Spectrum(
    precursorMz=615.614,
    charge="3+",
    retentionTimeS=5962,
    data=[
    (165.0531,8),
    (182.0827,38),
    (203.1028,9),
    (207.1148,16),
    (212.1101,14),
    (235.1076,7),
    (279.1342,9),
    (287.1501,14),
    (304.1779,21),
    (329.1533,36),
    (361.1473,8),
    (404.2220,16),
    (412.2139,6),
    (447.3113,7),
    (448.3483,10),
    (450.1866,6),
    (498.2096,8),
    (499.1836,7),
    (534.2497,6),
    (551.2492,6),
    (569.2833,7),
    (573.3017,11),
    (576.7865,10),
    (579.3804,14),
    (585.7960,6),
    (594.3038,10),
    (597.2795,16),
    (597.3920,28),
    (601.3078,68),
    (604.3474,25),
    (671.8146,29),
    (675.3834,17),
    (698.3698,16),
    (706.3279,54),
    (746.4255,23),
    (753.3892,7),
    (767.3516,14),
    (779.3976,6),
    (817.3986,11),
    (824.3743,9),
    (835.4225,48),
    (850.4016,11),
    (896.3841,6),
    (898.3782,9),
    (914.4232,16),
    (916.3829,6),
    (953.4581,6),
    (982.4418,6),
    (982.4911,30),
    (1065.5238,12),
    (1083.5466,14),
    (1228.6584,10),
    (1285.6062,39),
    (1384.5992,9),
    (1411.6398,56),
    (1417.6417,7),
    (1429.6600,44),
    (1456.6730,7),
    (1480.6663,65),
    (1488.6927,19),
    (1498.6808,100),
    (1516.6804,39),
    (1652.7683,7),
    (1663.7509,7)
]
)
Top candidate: FRPAEPHFTSDGSSFY (99%)
Modified residues: none
Molecular formula: C85H113N21O26
Backbone bonds with an ion: 12 of 15
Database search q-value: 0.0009
Precursor neutral mass: 1843.820 Da
Peptide ends: one end was not made by the enzyme
Order not shown by the fragments: F1-R2, P3-E5
Peak identities: 182.0827: y1, 207.1148: internal SF-CO, 235.1076: internal SF, 287.1501: b2-NH3, 304.1779: b2, 329.1533: y2, 576.7865: b10-H2O(2+), 585.7960: b10(2+), 601.3078: b5, 671.8146: b12(2+), 698.3698: b6, 706.3279: b13-H2O(2+), 817.3986: b7-H2O, 835.4225: b7, 982.4911: b8, 1065.5238: b9-H2O, 1083.5466: b9, 1285.6062: b11, 1411.6398: b13-H2O, 1429.6600: b13, 1488.6927: a14, 1498.6808: b14-H2O, 1516.6804: b14, 1663.7509: b15

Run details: The sample derives from Mus musculus. The proteins underwent trypsin digestion. The data come from impact II.